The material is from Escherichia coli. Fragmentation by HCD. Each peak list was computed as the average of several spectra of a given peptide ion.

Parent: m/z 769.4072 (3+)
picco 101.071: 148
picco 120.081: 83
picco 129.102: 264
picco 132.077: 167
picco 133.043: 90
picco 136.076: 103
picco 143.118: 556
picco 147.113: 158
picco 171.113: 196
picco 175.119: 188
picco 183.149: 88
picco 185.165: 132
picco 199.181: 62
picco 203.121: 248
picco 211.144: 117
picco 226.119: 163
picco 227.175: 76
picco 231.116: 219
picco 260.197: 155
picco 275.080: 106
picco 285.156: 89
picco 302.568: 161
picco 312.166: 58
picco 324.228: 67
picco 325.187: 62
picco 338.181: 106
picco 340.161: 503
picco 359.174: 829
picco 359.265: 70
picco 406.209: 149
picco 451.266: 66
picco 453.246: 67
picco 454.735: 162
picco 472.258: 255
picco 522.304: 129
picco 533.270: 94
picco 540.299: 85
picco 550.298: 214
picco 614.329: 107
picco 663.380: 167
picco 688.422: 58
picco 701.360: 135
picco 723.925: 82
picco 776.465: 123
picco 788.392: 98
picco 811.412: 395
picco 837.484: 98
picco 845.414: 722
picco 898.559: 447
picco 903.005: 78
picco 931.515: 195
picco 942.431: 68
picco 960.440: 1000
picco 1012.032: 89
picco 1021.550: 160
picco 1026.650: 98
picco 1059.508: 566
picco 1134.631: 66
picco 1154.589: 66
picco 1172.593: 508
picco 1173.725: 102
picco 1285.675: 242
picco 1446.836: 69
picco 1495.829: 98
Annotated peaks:
147.113 → y1
260.197 → y2
359.265 → y3
688.422 → y6
898.559 → y8
1026.650 → y9
1173.725 → y10
1446.836 → y12
723.925 → y12(2+)
837.484 → y14(2+)
903.005 → y15(2+)
931.515 → y16(2+)
171.113 → b2
285.156 → b3
129.102 → y1-H2O
143.118 → a2
540.299 → internal PLTLD
120.081 → imm(F)
133.043 → imm(C(cam))
Ranking:
* GLNC[+57.0215]GMNLC[+57.0215]LFKPLTLDVLK (99%)
PTMs: carbamidomethylation on C4 and carbamidomethylation on C9
Chemical formula: C102H172N26O28S3
Calculated mass: 2305.1997 Da
Order not fixed by the main ion series: G1-L2, N7-L8, C9-L10, P13-L14, T15-D17
Probably mixed in: MVQIPQNPLILVDGSSYLYR (3+), giving y1 175.119, b2 231.116, y2 338.181, b3 359.174, y3 451.266, b4 472.258, y4 614.329, y5 701.360, y6 788.392, b7 811.412, y7 845.414, y8 960.440, b9 1021.550, y9 1059.508, b10 1134.631, y10 1172.593, y11 1285.675, y13 1495.829